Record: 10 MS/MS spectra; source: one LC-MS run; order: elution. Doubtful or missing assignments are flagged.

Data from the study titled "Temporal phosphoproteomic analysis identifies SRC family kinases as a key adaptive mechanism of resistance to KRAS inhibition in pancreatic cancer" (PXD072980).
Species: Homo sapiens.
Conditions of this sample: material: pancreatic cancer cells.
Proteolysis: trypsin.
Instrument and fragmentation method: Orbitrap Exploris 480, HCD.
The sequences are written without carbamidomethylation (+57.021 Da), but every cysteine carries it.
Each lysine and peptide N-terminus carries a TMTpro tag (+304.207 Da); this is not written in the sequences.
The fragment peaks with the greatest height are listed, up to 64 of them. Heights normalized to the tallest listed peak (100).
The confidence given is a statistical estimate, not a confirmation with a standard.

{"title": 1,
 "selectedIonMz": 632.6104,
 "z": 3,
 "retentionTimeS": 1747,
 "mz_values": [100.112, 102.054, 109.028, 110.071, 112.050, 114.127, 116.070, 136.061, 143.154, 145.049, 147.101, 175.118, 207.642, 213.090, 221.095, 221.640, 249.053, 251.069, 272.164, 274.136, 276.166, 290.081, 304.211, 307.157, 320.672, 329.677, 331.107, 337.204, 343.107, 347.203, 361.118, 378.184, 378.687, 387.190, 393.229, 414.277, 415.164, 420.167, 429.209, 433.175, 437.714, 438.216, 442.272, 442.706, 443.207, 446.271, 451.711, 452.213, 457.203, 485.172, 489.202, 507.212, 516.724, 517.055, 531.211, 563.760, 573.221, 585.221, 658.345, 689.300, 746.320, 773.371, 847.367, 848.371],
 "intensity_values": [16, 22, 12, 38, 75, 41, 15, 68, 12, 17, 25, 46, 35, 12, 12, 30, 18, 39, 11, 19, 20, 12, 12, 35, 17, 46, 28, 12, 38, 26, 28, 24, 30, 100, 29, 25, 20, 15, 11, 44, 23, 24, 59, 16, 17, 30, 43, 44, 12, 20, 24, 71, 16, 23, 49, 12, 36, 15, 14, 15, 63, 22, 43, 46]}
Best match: HTDDEM[Oxidation]TGY[Phospho]VATR, 99%
Elemental formula: C69[13C]7H120N19[15N]2O31PS | Calculated monoisotopic mass: 1894.8093 Da | Explained intensity: 44% | Protein match: Mitogen-activated protein kinase 14 (MAPK14, Q16539) | Neutral mass: 1894.809 Da
Labelled peaks: 102.054: immonium E; 110.071: immonium H; 175.118: y_1; 221.640: b_1^2; 272.164: b_2^2; 276.166: y_2; 320.672: b_3-H2O^2; 329.677: b_3^2; 347.203: y_3; 378.184: b_4-H2O^2; 387.190: b_4^2; 414.277: a_1; 442.272: b_1; 442.706: b_5-H2O^2; 443.207: b_5-H2O^2+i; 446.271: y_4; 451.711: b_5^2; 452.213: b_5^2+i; 658.345: b_3; 689.300: y_5; 746.320: y_6; 773.371: b_4; 847.367: y_7; 848.371: y_7+i

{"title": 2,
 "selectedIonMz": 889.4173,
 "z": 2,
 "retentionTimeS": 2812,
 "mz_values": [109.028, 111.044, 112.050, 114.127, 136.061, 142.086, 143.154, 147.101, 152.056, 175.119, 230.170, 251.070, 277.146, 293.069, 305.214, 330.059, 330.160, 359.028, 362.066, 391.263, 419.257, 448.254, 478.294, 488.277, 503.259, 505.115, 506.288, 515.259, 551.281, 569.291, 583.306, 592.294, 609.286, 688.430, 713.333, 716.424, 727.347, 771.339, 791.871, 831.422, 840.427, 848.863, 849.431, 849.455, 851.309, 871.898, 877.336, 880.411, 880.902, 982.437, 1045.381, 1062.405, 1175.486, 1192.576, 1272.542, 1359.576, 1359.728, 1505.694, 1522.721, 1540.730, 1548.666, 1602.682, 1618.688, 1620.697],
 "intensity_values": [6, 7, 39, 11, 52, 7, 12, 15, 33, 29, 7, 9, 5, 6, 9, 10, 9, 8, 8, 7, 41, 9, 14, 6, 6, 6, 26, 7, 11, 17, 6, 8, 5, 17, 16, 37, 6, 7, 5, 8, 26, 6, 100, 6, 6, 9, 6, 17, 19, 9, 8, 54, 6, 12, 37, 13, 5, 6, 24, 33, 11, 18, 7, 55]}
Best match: NSPLPNCTY[Phospho]ATR, 99%
Elemental formula: C66[13C]7H118N19[15N]2O26PS | Calculated monoisotopic mass: 1776.8191 Da | Explained intensity: 36% | Protein match: Tight junction-associated protein 1 (TJAP1, Q5JTD0) | Neutral mass: 1776.820 Da
Labelled peaks: 175.119: y_1; 305.214: cleaved tag; 391.263: a_1; 419.257: b_1; 478.294: a_2; 488.277: b_2-H2O; 505.115: int CTY[Phospho]; 506.288: b_2; 688.430: a_4; 716.424: b_4; 840.427: precursor-H3PO4^2; 851.309: y_6; 880.411: precursor-H2O^2; 880.902: precursor-NH3^2; 1045.381: y_8-NH3; 1062.405: y_8; 1175.486: y_9; 1272.542: y_10; 1359.576: y_11

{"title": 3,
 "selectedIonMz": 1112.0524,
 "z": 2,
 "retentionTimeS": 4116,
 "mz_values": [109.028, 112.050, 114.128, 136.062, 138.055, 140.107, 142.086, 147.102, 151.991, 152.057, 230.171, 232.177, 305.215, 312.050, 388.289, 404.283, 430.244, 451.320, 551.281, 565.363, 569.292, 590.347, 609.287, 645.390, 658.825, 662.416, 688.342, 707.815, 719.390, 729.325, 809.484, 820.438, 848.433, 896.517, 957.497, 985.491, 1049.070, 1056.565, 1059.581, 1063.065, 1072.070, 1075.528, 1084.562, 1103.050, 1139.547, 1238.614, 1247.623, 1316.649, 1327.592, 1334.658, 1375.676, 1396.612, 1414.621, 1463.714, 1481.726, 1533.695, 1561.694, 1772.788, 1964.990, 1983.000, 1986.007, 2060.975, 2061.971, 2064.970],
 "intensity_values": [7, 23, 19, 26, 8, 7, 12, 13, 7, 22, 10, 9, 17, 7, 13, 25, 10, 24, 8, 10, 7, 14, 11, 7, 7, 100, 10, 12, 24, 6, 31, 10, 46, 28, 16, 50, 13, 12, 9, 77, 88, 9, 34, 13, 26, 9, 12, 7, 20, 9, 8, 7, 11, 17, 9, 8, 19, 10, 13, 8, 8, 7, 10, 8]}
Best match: VGEEEHVY[Phospho]SFPNK, 99%
Elemental formula: C85[13C]14H150N19[15N]4O32P | Calculated monoisotopic mass: 2222.0906 Da | Explained intensity: 60% | Protein match: Paxillin (PXN, P49023) | Neutral mass: 2222.090 Da
Labelled peaks: 305.215: cleaved tag; 404.283: b_1; 451.320: y_1; 565.363: y_2; 590.347: b_3; 645.390: y_3-NH3; 662.416: y_3; 688.342: y_8^2; 707.815: b_9^2; 719.390: b_4; 809.484: y_4; 820.438: a_5; 848.433: b_5; 896.517: y_5; 957.497: a_6; 985.491: b_6; 1056.565: a_7; 1063.065: precursor-H3PO4^2; 1084.562: b_7; 1103.050: precursor-H2O^2; 1139.547: y_6; 1238.614: y_7; 1327.592: b_8; 1375.676: y_8; 1396.612: b_9-H2O; 1414.621: b_9; 1533.695: a_10; 1561.694: b_10; 1772.788: b_12

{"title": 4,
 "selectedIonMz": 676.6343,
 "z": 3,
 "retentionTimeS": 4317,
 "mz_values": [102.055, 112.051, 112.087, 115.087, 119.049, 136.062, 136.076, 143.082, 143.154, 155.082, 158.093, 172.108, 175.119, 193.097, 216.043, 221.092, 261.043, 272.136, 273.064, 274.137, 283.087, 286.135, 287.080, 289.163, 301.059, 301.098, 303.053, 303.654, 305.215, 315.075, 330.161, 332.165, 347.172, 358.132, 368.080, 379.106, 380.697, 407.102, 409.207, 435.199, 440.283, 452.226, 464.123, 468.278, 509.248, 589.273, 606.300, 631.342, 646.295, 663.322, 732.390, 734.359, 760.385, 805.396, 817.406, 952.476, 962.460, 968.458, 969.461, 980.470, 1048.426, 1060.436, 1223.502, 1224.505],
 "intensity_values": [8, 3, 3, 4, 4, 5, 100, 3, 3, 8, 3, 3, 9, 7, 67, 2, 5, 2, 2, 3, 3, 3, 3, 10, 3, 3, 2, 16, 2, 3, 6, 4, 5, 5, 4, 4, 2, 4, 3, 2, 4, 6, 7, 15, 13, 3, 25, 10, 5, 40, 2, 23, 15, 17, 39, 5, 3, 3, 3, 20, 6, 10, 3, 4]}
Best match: YYEGYY[Phospho]AAGPGYGGR, 90%; or YYEGY[Phospho]YAAGPGYGGR, 5%
Elemental formula: C85[13C]7H124N19[15N]2O29P | Calculated monoisotopic mass: 2026.8787 Da | Explained intensity: 86% | Protein match: Lipoma-preferred partner (LPP, Q93052) | Neutral mass: 2026.881 Da
Labelled peaks for the leading candidate: 102.055: immonium E; 112.087: immonium R-NH3; 115.087: int AA-CO; 136.076: immonium Y; 143.082: int AA; 155.082: int GP; 158.093: y_1-NH3; 175.119: y_1; 193.097: int GY-CO; 216.043: immonium Y(ph); 221.092: int GY; 272.136: y_3-NH3; 287.080: int Y[Phospho]A-CO; 289.163: y_3; 303.654: y_6^2; 305.215: cleaved tag; 315.075: int Y[Phospho]A; 332.165: y_7^2; 379.106: int YY[Phospho]-CO; 407.102: int YY[Phospho]; 435.199: y_4-NH3; 440.283: a_1; 452.226: y_4; 464.123: int GYY[Phospho]; 468.278: b_1; 509.248: y_5; 589.273: y_6-NH3; 606.300: y_6; 631.342: b_2; 646.295: y_7-NH3; 663.322: y_7; 732.390: a_3; 734.359: y_8; 760.385: b_3; 805.396: y_9; 817.406: b_4; 952.476: a_5; 962.460: b_5-H2O; 980.470: b_5; 1048.426: y_10; 1223.502: b_6; 1224.505: b_6+i

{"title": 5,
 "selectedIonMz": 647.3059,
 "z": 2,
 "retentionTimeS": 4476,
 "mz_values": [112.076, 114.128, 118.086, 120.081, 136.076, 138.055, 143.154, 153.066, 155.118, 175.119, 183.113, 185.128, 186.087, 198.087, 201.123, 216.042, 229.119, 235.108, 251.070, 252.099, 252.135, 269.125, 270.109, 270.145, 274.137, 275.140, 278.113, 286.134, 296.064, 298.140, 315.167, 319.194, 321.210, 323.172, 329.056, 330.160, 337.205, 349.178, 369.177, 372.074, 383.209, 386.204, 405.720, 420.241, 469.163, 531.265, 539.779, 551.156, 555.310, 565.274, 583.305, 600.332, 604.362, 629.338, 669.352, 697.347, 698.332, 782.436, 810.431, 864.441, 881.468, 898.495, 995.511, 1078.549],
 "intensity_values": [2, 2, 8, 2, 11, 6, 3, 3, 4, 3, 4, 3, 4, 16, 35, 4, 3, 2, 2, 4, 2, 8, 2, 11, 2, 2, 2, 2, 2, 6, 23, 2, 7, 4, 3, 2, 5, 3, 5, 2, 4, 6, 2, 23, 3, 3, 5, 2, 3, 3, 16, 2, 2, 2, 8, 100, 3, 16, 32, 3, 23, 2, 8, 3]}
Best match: DYNIANT[Phospho]V, 99%
Elemental formula: C47[13C]7H86N11[15N]2O21P | Calculated monoisotopic mass: 1292.5974 Da | Explained intensity: 67% | Protein match: E3 ubiquitin-protein ligase RNF13 (RNF13, O43567) | Neutral mass: 1292.597 Da
Labelled peaks: 118.086: y_1; 136.076: immonium Y; 185.128: int IA; 186.087: int AN; 201.123: y_2-H3PO4; 278.113: int YN; 296.064: int NT[Phospho]; 315.167: y_3-H3PO4; 386.204: y_4-H3PO4; 420.241: b_1; 555.310: a_2; 583.305: b_2; 669.352: a_3; 697.347: b_3; 782.436: a_4; 810.431: b_4; 864.441: b_5-NH3; 881.468: b_5; 995.511: b_6; 1078.549: b_7-H3PO4

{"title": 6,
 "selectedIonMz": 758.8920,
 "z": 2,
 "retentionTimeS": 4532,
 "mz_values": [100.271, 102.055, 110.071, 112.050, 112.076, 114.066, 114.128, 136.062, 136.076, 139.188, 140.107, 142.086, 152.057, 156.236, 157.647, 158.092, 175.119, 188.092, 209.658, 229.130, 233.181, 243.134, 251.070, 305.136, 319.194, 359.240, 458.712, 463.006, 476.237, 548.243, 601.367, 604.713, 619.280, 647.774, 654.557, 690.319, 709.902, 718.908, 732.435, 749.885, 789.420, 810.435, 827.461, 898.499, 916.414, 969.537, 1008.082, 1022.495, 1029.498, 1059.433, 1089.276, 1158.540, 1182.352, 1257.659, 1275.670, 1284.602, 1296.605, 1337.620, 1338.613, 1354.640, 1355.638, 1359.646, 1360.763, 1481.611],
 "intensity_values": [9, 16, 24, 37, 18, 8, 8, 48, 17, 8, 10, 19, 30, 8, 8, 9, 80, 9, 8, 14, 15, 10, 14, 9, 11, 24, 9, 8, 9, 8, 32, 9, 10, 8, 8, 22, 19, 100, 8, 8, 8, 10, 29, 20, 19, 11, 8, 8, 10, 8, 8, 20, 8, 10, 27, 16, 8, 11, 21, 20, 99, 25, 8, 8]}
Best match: Y[Phospho]AAPELEIAR, 99%
Elemental formula: C59[13C]7H107N14[15N]2O22P | Calculated monoisotopic mass: 1515.7659 Da | Explained intensity: 33% | Protein match: Serine incorporator 5 (SERINC5, Q86VE9) | Neutral mass: 1515.769 Da
Labelled peaks: 102.055: immonium E; 136.076: immonium Y; 158.092: y_1-NH3; 175.119: y_1; 229.130: y_2-NH3; 359.240: y_3; 548.243: b_1; 601.367: y_5; 619.280: b_2; 690.319: b_3; 709.902: precursor-H3PO4^2; 749.885: precursor-H2O^2; 810.435: y_7-NH3; 827.461: y_7; 898.499: y_8; 916.414: b_5; 969.537: y_9; 1029.498: b_6; 1158.540: b_7

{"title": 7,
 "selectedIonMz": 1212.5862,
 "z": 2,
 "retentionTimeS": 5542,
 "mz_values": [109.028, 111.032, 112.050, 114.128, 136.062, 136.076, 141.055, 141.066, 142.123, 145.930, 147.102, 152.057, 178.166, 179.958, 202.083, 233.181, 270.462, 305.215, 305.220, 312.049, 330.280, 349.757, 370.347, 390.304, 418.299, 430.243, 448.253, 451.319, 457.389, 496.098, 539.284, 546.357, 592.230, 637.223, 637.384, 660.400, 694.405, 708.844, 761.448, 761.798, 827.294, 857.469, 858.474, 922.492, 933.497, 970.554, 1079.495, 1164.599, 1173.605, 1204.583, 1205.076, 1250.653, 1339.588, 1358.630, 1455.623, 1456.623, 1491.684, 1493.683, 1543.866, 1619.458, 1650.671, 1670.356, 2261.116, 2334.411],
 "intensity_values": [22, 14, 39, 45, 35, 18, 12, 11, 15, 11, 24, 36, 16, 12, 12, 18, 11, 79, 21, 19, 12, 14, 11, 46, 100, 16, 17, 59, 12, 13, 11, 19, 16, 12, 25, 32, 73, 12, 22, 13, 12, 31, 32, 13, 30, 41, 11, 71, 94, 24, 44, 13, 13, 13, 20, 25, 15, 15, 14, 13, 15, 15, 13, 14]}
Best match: IQNTGDY[Phospho]YDLYGGEK, 65%; or IQNTGDYY[Phospho]DLYGGEK, 30%
Protein match: Tyrosine-protein phosphatase non-receptor type 11 (PTPN11, Q06124) | Neutral mass: 2423.158 Da
Labelled peaks for the leading candidate: 136.076: immonium Y; 305.215: cleaved tag; 390.304: a_1; 418.299: b_1; 451.319: y_1; 546.357: b_2; 637.384: y_3; 660.400: b_3; 694.405: y_4; 761.448: b_4; 857.469: y_5; 858.474: y_5+i; 933.497: b_6; 970.554: y_6; 1339.588: b_8; 1491.684: y_9

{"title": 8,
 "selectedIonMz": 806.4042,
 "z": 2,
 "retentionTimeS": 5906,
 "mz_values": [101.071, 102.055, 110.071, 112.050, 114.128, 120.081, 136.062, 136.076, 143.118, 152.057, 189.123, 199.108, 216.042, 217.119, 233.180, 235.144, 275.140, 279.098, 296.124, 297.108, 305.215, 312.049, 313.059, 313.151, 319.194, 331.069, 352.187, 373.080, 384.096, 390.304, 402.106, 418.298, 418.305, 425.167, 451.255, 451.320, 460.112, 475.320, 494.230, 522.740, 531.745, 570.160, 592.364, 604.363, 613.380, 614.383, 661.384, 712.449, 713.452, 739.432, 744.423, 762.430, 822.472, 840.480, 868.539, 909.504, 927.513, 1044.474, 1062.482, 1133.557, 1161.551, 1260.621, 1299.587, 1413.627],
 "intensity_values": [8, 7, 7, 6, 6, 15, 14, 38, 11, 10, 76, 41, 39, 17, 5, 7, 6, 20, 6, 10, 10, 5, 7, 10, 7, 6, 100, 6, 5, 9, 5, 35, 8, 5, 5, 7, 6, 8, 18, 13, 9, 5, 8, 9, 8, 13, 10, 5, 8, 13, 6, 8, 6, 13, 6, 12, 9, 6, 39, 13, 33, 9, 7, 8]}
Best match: IGEGTY[Phospho]GIVYR, 85%; or anything else, 15%
Elemental formula: C64[13C]7H112N15[15N]2O23P | Calculated monoisotopic mass: 1610.8030 Da | Explained intensity: 25% | Protein match: Cyclin-dependent kinase 10 (CDK10, Q15131) | Neutral mass: 1610.794 Da
Labelled peaks: 102.055: immonium E; 136.076: immonium Y; 216.042: immonium Y(ph); 305.215: cleaved tag; 390.304: a_1; 418.298: b_1; 475.320: b_2; 604.363: b_3; 661.384: b_4; 744.423: b_5-H2O; 762.430: b_5; 1044.474: b_7-H2O; 1062.482: b_7

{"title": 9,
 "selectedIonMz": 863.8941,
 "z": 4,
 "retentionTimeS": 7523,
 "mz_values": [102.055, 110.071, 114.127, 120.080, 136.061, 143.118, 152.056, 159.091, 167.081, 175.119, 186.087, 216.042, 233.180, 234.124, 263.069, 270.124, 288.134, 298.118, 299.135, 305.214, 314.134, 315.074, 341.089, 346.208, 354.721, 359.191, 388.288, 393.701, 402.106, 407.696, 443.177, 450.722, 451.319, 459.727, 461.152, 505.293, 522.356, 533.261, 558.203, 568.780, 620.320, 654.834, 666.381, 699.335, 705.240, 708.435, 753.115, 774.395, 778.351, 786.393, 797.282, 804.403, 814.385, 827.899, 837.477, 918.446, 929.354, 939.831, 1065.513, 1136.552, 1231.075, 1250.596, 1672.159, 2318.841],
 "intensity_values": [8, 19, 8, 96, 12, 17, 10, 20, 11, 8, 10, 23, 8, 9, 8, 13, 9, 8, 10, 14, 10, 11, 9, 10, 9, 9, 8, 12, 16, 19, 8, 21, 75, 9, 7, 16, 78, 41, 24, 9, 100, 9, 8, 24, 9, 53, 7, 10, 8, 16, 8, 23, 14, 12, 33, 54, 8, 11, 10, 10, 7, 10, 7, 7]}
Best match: EADPSNFANFSAY[Phospho]PSEEDM[Oxidation]IEWAK, 85%; or EADPSNFANFS[Phospho]AYPSEEDM[Oxidation]IEWAK, 15%
Elemental formula: C138[13C]14H221N30[15N]4O53PS | Calculated monoisotopic mass: 3451.5453 Da | Explained intensity: 67% | Protein match: Epidermal growth factor receptor substrate 15 (EPS15, P42566) | Neutral mass: 3451.547 Da
Labelled peaks for the leading candidate: 102.055: immonium E; 120.080: immonium F; 159.091: immonium W; 186.087: int AN; 216.042: immonium Y(ph); 263.069: int DM[Oxidation]; 299.135: int PSN; 305.214: cleaved tag; 314.134: int PSE; 315.074: int AY[Phospho]; 341.089: int Y[Phospho]P; 346.208: y_3-NH3^2; 354.721: y_3^2; 402.106: int SAY[Phospho]; 443.177: int PSEE; 451.319: y_1; 461.152: int SEED; 505.293: b_2; 522.356: y_2; 558.203: int PSEED; 620.320: b_3; 705.240: int PSEEDM[Oxidation]; 708.435: y_3; 786.393: b_5-H2O; 804.403: b_5; 827.899: y_11^2; 837.477: y_4; 918.446: b_6; 1065.513: b_7; 1136.552: b_8; 1250.596: b_9

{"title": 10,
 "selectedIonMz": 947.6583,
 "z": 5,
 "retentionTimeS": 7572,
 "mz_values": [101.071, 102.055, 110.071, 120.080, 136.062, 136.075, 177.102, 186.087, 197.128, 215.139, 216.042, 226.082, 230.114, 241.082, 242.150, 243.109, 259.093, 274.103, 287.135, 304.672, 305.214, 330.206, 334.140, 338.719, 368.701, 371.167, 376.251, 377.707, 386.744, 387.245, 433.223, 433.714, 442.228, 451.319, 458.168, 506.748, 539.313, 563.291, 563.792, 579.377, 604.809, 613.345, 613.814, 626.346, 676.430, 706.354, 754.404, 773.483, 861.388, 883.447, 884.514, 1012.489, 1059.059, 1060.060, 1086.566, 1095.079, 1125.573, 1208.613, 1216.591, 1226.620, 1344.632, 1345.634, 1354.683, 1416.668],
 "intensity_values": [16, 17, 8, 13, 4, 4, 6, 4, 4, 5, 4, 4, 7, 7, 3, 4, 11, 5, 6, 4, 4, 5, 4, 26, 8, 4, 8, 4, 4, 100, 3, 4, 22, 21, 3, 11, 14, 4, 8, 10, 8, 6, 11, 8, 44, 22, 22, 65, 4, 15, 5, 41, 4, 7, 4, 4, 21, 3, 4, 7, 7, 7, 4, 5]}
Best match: AYSQEEITQGFEETGDTLY[Phospho]APYSTHFQLQNQPPQK, 75%; or AYSQEEITQGFEETGDTLYAPY[Phospho]STHFQLQNQPPQK, 10%; or anything else, 15%
Protein match: Retinoic acid-induced protein 3 (GPRC5A, Q8NFJ5) | Neutral mass: 4733.255 Da
Labelled peaks for the leading candidate: 101.071: immonium Q; 102.055: immonium E; 110.071: immonium H; 120.080: immonium F; 136.075: immonium Y; 186.087: int QG; 197.128: int IT-H2O; 215.139: int IT; 216.042: immonium Y(ph); 230.114: int TQ; 241.082: int EE-H2O; 242.150: int QL; 243.109: int QN; 259.093: int EE; 274.103: int TGD; 287.135: int TQG; 305.214: cleaved tag; 330.206: y_3-NH3^2; 334.140: int GFE; 338.719: y_3^2; 371.167: int QNQ; 376.251: b_1; 387.245: y_4^2; 451.319: y_1; 458.168: int TLY[Phospho]; 539.313: b_2; 579.377: y_2; 626.346: b_3; 676.430: y_3; 754.404: b_4; 773.483: y_4; 883.447: b_5; 884.514: y_5-NH3; 1012.489: b_6; 1059.059: y_15^2; 1125.573: b_7; 1208.613: b_8-H2O; 1226.620: b_8; 1354.683: b_9